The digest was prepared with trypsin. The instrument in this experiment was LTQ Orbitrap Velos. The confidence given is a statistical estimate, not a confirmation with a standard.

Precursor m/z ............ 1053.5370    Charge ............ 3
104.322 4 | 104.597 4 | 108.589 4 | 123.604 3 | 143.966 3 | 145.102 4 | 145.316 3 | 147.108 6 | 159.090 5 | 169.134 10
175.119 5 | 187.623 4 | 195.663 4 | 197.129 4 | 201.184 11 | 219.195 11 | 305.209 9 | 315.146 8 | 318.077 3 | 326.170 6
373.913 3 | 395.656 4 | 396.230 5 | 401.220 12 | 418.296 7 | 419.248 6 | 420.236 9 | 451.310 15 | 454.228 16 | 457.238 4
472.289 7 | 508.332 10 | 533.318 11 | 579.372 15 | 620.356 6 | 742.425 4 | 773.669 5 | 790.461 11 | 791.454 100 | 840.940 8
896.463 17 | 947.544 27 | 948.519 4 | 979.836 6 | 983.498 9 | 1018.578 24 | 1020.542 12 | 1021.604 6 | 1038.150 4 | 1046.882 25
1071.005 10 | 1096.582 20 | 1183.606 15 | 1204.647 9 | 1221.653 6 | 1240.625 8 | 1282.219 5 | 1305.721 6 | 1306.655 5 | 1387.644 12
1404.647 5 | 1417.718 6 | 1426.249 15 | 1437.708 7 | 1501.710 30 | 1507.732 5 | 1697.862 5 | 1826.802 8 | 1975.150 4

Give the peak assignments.
451.31: y1
508.33: y2
579.37: y3
791.45: y5
396.23: y5^2+
947.54: y7
1018.58: y8
1204.65: y9
420.24: b1
533.32: b2
620.36: b3
896.46: b5
983.50: b6
1096.58: b7
1183.61: b8
1240.63: b9
1387.64: b10
1501.71: b11
1697.86: b13
1437.71: b11-CH4SO
169.13: PV-CO internal
197.13: PV internal
315.15: QW internal
326.17: PVE internal
454.23: PVEQ internal
159.09: immonium W
305.21: intact tag

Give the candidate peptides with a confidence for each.
#1 [iTRAQ8plex]-DISFESLSGM[Oxidation]NPVEQWAGVPDAGK[iTRAQ8plex]: 99%

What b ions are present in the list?
b1, b2, b3, b5, b6, b7, b8, b9, b10, b11 and b13.

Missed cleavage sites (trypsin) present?
No missed sites.

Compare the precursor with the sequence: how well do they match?
Theoretical m/z 1053.5357; mass error +1.3 ppm.

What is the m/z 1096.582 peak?
Peak at m/z 1096.582, assigned b7: the first 7 residues (DISFESL), charge 1+.